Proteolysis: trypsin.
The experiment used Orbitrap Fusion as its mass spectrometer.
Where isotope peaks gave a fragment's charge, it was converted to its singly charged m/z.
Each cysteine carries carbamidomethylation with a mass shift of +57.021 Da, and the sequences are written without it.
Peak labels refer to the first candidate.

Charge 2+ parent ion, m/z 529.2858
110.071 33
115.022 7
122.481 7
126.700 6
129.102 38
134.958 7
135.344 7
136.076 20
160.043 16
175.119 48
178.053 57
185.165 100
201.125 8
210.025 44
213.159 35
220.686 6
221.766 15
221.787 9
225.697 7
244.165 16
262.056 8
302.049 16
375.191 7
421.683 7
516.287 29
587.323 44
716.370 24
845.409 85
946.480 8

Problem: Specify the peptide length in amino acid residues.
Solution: Peptide length = 10 residues.

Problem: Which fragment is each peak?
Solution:
  175.119 y1+
  516.287 y5+
  587.323 y6+
  716.370 y7+
  845.409 y8+
  213.159 b2+
  185.165 a2+

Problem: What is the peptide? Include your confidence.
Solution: LVEEAGGQVR
Probability correct: 0.99

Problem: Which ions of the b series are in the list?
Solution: b2.

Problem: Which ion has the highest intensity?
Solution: mz=185.165; ion=a2+; description=the first 2 residues (LV), charge 1+, minus CO

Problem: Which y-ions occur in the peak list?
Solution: y1, y5, y6, y7 and y8.

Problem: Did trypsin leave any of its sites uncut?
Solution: Zero missed sites.